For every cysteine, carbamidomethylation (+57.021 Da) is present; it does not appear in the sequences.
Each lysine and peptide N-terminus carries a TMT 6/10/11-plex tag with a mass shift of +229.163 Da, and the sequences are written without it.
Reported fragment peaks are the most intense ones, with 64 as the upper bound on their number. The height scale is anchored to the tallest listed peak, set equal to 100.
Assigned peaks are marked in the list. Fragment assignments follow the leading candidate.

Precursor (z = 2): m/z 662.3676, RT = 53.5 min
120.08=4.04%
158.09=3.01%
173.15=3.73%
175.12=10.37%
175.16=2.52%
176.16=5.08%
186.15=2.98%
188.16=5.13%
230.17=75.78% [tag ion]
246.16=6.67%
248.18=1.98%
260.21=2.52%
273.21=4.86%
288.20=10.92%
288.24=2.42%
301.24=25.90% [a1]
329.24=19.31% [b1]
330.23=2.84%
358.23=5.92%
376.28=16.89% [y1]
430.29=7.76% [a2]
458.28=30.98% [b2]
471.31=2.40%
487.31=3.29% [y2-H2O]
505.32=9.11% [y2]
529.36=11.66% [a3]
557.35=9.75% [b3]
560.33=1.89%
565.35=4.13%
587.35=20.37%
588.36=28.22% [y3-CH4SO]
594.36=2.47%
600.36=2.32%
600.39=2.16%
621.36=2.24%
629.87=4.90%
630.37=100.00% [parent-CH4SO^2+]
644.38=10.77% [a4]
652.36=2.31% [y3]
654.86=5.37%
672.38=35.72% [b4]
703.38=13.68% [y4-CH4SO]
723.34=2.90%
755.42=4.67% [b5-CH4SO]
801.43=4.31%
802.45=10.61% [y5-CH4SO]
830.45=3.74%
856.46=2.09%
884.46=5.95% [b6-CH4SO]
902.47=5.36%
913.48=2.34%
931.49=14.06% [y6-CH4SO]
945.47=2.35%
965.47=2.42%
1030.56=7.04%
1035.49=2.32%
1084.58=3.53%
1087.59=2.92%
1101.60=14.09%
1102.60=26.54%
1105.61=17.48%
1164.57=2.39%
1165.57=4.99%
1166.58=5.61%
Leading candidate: VEVDM(ox)EK (99%)
Mods: oxidation on M5; Elemental formula: C51[13C]8H100N10[15N]2O19S; Explained intensity: 65%; Backbone bonds with an ion: 6 of 6; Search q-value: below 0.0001; Observed mass: 1322.721 Da; Stretches of unproven order: none

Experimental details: Organism: Mus musculus. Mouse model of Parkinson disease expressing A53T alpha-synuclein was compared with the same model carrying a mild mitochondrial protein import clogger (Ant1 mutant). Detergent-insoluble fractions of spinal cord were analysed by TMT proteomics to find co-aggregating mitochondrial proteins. Sample conditions: material: spinal cord, Triton X-100 insoluble fraction; extract: 0.5% Triton X-100 insoluble fraction. Proteins were cut into peptides with trypsin. Instrument for these spectra: Orbitrap Fusion Lumos.